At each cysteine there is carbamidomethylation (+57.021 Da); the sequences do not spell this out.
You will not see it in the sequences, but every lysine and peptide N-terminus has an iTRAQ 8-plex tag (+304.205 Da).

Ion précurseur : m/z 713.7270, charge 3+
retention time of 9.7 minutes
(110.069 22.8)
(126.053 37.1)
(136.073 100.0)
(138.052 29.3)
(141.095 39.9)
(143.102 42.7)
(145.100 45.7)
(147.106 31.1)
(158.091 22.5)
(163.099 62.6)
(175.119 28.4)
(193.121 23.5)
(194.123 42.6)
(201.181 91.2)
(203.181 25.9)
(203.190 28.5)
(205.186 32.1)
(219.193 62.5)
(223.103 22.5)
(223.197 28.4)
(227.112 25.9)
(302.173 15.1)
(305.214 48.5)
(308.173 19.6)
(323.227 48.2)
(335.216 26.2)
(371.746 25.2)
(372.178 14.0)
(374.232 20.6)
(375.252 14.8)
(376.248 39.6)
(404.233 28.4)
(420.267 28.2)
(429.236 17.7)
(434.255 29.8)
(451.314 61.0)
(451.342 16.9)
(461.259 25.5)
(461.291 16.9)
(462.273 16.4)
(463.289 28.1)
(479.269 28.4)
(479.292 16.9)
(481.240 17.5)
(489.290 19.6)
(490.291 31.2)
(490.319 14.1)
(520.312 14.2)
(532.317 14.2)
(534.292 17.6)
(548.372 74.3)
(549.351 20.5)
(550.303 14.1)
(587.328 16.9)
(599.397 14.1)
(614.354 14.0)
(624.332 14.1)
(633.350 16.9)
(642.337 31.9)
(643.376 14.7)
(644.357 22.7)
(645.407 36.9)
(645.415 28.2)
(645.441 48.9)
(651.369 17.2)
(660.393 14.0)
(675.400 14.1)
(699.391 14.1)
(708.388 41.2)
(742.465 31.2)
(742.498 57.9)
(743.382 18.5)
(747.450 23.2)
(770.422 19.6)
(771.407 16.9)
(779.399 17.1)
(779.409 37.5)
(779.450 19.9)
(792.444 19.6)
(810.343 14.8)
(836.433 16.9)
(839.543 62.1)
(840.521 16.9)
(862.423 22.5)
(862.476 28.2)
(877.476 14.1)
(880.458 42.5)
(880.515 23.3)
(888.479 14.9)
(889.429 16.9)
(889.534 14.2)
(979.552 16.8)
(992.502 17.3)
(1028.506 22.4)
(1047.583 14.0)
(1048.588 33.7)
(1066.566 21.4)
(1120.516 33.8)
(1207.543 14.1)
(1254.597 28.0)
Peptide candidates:
1. ASSTGATVSYAPPPPK - confident
Elemental formula: C82[13C]14H155N23[15N]2O29; Mass error: -11.3 ppm; Matched intensity: 26%; Cleavages seen: 14 of 15; Precursor neutral mass: 2138.159 Da
Fragment matches:
immonium Y: 136.073
y2: 548.372
y5: 839.543
y1: 451.314
tag ion: 305.214
b7: 880.458
b5: 708.388
b1: 376.248
b6: 779.409
y4: 742.465
y5++: 420.267
y3: 645.415
b2: 463.289
y4++: 371.746
b9: 1066.566
b4: 651.369
b4-H2O: 633.350
b8: 979.552
b3: 550.303

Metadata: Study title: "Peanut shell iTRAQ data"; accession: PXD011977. Species sampled: Arachis hypogaea. Conditions of this sample: run type: fraction series; material: shell; extract: high-pH reversed-phase peptide fraction; itraq channels: mixed treatment conditions. Peptides were generated by digestion with trypsin. Instrument | TripleTOF 5600.